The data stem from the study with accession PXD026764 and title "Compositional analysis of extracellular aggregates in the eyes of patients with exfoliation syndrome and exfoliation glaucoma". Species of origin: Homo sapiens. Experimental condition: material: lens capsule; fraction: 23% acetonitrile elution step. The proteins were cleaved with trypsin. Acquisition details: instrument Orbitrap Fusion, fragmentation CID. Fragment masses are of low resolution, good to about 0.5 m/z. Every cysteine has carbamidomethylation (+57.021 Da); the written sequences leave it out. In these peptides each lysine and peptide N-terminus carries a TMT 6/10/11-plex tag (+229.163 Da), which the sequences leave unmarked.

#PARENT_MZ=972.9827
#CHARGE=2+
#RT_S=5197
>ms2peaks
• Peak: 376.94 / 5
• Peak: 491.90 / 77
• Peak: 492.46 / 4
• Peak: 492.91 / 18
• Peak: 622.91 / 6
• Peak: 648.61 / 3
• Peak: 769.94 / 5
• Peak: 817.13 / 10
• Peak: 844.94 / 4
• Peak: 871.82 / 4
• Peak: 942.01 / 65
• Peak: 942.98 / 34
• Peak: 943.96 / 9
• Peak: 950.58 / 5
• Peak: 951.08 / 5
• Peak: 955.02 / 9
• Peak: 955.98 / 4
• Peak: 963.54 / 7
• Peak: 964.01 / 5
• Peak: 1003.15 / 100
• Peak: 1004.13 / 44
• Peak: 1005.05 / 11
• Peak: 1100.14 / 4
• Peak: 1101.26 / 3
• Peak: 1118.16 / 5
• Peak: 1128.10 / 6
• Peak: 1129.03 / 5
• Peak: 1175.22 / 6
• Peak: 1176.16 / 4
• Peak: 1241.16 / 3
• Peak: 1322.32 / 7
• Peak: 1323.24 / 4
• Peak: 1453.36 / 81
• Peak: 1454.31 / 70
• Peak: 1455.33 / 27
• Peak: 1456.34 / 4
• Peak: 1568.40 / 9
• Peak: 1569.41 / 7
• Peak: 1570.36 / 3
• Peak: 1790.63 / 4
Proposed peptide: FDMFGDGELLTQ(deam)VSR
Estimated probability: 90%
Alternative assignments: none close
PTMs: deamidation on Q12
Monoisotopic mass: 1943.9502 Da
Precursor error: +0.3 ppm
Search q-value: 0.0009
Protein match: Retinol-binding protein 3 (RBP3, P10745)
Protein positions: 1047-1061
Protein's organism: Homo sapiens
Neutral mass: 1943.951 Da
Residues whose order the peaks leave open: G7-E8, L10-R15
Peak labels:
ion	m/z
b1	376.94
b2	491.90
b3	622.91
b4	769.94
y7	817.13
b6	942.01
b6 isotope	942.98
precursor-H2O 2+	963.54
y9	1003.15
y9 isotope	1004.13
y10	1118.16
b8	1128.10
b8 isotope	1129.03
y11	1175.22
y11 isotope	1176.16
b9	1241.16
y12	1322.32
y12 isotope	1323.24
y13	1453.36
y13 isotope	1454.31
y14	1568.40
y14 isotope	1569.41